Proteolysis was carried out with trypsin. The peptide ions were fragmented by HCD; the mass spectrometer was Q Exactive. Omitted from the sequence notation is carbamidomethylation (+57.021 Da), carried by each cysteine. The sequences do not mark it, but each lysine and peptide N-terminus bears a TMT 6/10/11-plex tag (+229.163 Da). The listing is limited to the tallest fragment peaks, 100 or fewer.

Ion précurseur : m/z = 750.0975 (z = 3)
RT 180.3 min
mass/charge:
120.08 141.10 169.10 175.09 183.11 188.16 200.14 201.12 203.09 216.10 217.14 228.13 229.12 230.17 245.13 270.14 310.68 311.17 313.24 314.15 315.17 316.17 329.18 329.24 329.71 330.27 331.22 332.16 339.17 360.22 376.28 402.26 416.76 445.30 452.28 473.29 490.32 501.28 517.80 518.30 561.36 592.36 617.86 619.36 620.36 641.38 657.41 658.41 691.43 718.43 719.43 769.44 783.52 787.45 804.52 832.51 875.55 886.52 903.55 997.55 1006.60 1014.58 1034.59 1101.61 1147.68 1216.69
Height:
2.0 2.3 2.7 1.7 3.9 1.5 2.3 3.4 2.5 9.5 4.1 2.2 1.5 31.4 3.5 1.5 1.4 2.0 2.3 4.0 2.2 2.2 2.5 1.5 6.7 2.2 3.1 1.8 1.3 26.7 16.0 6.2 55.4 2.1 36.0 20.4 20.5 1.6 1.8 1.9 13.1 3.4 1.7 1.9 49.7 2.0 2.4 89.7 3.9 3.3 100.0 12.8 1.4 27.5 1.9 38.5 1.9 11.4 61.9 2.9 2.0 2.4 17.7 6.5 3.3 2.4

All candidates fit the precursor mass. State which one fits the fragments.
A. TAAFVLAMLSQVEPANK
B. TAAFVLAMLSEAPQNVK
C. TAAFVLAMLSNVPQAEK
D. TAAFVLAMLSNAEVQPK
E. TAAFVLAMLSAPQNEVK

A - TAAFVLAMLSQVEPANK.

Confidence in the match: very high
Peak annotations: Imm-F 120.08, int. PA-CO 141.10, int. PA 169.10, int. AM-CO 175.09, int. LS-H2O 183.11, int. QV-CO 200.14, int. LS 201.12, int. AM 203.09, int. SQ 216.10, int. ML-CO 217.14, int. QV 228.13, int. VE 229.12, tag ion 230.17, int. ML 245.13, int. LSQ-H2O 311.17, int. MLS-H2O 314.15, int. SQV 315.17, int. LAM 316.17, int. LSQ 329.18, y4++ 329.71, b1 331.22, int. MLS 332.16, y1 376.28, b2 402.26, a3 445.30, b3 473.29, y2 490.32, y3 561.36, a4 592.36, b4 620.36, y4-NH3 641.38, y4 658.41, a5 691.43, b5 719.43, y5-H2O 769.44, y5 787.45, a6 804.52, b6 832.51, a7 875.55, y6 886.52, b7 903.55, y7-NH3 997.55, a8 1006.60, y7 1014.58, b8 1034.59, y8 1101.61, b9 1147.68, b10-H2O 1216.69